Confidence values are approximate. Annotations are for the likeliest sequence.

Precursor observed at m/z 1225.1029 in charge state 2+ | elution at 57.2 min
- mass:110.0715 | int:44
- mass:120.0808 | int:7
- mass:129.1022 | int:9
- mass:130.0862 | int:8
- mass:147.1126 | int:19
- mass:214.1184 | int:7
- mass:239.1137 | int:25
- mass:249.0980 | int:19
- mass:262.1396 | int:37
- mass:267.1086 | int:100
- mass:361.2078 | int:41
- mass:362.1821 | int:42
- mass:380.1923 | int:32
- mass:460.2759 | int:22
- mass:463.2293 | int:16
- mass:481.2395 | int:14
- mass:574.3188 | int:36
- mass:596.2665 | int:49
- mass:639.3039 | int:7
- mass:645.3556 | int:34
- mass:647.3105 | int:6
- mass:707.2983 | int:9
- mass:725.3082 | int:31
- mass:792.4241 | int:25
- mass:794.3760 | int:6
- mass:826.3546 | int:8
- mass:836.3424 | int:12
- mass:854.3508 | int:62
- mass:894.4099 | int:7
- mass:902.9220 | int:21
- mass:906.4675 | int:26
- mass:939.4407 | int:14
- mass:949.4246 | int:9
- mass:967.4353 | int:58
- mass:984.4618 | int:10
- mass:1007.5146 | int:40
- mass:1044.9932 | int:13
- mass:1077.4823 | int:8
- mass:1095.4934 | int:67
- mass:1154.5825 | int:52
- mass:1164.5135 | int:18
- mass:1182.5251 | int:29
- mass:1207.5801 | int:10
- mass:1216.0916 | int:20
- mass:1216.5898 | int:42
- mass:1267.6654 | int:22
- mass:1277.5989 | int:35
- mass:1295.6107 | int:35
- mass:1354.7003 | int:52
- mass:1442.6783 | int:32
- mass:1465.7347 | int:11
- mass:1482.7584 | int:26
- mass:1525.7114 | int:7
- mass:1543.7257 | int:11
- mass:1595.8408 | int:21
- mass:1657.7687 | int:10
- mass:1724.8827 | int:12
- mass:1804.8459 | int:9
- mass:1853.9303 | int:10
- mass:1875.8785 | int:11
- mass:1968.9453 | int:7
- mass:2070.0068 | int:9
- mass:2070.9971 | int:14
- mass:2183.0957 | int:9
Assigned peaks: 110.0715 immonium H; 120.0808 immonium F; 129.1022 y1-H2O+; 130.0862 y1-NH3+; 147.1126 y1+; 214.1184 int. NV; 239.1137 a2+; 249.0980 b2-H2O+; 262.1396 y2+; 267.1086 b2+; 361.2078 y3+; 362.1821 b3-H2O+; 380.1923 b3+; 460.2759 y4+; 463.2293 b4-H2O+; 481.2395 b4+; 574.3188 y5+; 596.2665 b5+; 639.3039 b11-H2O++; 645.3556 y6+; 707.2983 b6-H2O+; 725.3082 b6+; 792.4241 y7+; 826.3546 a7+; 836.3424 b7-H2O+; 854.3508 b7+; 894.4099 b15-NH3++; 902.9220 b15++; 906.4675 y8+; 939.4407 a8+; 949.4246 b8-H2O+; 967.4353 b8+; 1007.5146 y9+; 1044.9932 b18++; 1077.4823 b9-H2O+; 1095.4934 b9+; 1154.5825 y10+; 1164.5135 b10-H2O+; 1182.5251 b10+; 1216.0916 p-H2O++; 1216.5898 p-NH3++; 1267.6654 y11+; 1277.5989 b11-H2O+; 1295.6107 b11+; 1354.7003 y12+; 1442.6783 b12+; 1465.7347 y13-NH3+; 1482.7584 y13+; 1525.7114 b13-H2O+; 1543.7257 b13+; 1595.8408 y14+; 1657.7687 b14+; 1724.8827 y15+; 1804.8459 b15+; 1853.9303 y16+; 1875.8785 b16+; 1968.9453 y17+; 2070.0068 y18+; 2070.9971 y18+ 13C; 2183.0957 y19+
Peptide candidates: {"HELTDEELQSLFTNFANVVDK": "very high, 99%"}
Precursor mass error: +4.2 ppm
Explained intensity: 98%
Cleavages seen: 19 of 20
Source protein: Afamin (AFM, P43652)
Location: 559-579
Precursor neutral mass: 2448.191 Da
Residues the ladder does not order: H1-E2

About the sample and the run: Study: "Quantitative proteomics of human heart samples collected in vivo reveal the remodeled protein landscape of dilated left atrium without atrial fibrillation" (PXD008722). Derived from Homo sapiens. Conditions of this sample: material: right atrium biopsy; clinical group: mitral valve regurgitation; fraction: 10. Digest: trypsin. Fragmentation: HCD; instrument: Q Exactive.